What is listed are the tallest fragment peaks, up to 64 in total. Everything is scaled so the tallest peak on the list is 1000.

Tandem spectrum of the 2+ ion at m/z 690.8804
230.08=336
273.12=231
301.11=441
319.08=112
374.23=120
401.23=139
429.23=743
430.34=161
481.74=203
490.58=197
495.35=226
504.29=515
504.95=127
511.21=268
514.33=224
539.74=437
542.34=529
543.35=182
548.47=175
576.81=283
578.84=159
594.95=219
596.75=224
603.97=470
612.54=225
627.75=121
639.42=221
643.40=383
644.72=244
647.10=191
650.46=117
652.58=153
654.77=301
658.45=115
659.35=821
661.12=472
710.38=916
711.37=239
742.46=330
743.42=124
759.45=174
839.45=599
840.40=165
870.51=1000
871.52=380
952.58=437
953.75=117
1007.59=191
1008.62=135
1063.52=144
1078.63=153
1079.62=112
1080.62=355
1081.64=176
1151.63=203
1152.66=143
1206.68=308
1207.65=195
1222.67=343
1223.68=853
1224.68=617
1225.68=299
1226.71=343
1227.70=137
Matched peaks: 301.11 b1, 374.23 y3, 401.23 a2, 429.23 b2, 430.34 b2 M+1, 504.29 b7++, 511.21 y4, 514.33 a3, 542.34 b3, 543.35 b3 M+1, 603.97 b9++, 639.42 y5, 643.40 a4, 710.38 y6, 711.37 y6 M+1, 742.46 b5, 743.42 b5 M+1, 839.45 y7, 840.40 y7 M+1, 870.51 b6, 871.52 b6 M+1, 952.58 y8, 953.75 y8 M+1, 1007.59 b7, 1008.62 b7 M+1, 1063.52 y9-NH3, 1078.63 b8, 1079.62 b8 M+1, 1080.62 y9, 1081.64 y9 M+1, 1206.68 b9, 1207.65 b9 M+1
Peptide candidates:
1) (tmt)-AQLEAQHAQR, probability 99%
Bonds covered: 9 of 9
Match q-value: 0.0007

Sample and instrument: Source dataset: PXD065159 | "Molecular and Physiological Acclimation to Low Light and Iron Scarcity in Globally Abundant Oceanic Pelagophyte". The sample comes from Pelagomonas calceolata. Sample conditions: strain: CCMP1756; material: cells; medium: Aquil synthetic seawater; mixed conditions: iron replete, deplete and resupply at high and low light, day and night, plus pooled reference; fraction: 3. The protease here was trypsin. The peptide ions were fragmented by CID; the mass spectrometer was LTQ Orbitrap Velos. Fragments were measured at unit resolution, so match them within 0.5 m/z.